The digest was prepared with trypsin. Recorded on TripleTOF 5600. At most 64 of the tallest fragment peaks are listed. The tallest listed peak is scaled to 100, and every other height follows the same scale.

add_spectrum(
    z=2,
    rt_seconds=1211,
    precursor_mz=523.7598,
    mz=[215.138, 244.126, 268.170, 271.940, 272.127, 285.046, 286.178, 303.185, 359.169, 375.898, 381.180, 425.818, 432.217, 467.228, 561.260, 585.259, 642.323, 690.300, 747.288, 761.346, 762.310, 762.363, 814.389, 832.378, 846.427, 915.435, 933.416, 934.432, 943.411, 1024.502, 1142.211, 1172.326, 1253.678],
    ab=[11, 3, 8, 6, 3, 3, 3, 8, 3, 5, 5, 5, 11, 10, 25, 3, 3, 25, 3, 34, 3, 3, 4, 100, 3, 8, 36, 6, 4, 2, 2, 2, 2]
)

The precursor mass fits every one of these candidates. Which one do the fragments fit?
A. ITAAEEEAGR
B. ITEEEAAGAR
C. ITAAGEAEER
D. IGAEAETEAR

A; ITAAEEEAGR. Count the b and y ions that match: 9 for A, 3 for B, 7 for C and 1 for D.

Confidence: confident, 99%
Identified fragments:
mz,ion
215.138,b2+
268.170,b3-H2O+
272.127,y5-H2O++
286.178,b3+
381.180,y7++
432.217,y4+
561.260,y5+
690.300,y6+
761.346,y7+
832.378,y8+
915.435,y9-H2O+
933.416,y9+